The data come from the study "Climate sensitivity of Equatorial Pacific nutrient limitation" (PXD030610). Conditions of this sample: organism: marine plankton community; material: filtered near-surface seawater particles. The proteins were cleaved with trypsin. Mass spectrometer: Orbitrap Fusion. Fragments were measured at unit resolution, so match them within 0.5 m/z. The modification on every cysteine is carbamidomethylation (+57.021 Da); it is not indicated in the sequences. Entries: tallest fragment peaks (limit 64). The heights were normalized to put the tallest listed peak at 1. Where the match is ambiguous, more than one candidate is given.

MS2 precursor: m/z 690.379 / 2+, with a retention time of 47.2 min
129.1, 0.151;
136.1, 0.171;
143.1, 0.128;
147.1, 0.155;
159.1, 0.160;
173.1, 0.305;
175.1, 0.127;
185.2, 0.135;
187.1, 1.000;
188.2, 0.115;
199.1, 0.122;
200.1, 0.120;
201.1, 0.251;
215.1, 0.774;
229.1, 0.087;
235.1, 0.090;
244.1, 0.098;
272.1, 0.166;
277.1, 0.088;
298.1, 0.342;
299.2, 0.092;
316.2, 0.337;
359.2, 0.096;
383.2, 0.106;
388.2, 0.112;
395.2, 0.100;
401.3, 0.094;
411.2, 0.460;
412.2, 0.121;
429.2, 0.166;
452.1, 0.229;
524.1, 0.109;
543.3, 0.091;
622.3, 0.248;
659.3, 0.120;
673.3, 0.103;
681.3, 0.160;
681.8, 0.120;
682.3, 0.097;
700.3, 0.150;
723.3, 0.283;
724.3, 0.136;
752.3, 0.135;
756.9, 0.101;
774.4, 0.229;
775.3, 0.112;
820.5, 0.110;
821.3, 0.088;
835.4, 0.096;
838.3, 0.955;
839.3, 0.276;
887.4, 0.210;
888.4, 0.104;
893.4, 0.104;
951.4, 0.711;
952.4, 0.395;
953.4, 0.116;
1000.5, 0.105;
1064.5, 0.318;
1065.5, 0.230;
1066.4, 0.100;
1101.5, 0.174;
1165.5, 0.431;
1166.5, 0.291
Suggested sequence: TLTLLDTGIGM(ox)TK (uncertain); TLTIIDTGIGM(ox)TK (uncertain)
These differ only by I and L, which have the same mass.
Neutral mass: 1378.743 Da
Identified fragments for the leading candidate: 129.1: y1-H2O, 147.1: y1, 187.1: a2, 215.1: b2, 298.1: b3-H2O, 316.2: b3, 395.2: y3, 401.3: a4, 411.2: b4-H2O, 412.2: b4-H2O 13C, 429.2: b4, 452.1: y4, 622.3: y6, 681.3: precursor-H2O²⁺, 723.3: y7, 724.3: y7 13C, 838.3: y8, 839.3: y8 13C, 951.4: y9, 952.4: y9 13C, 1064.5: y10, 1065.5: y10 13C, 1165.5: y11, 1166.5: y11 13C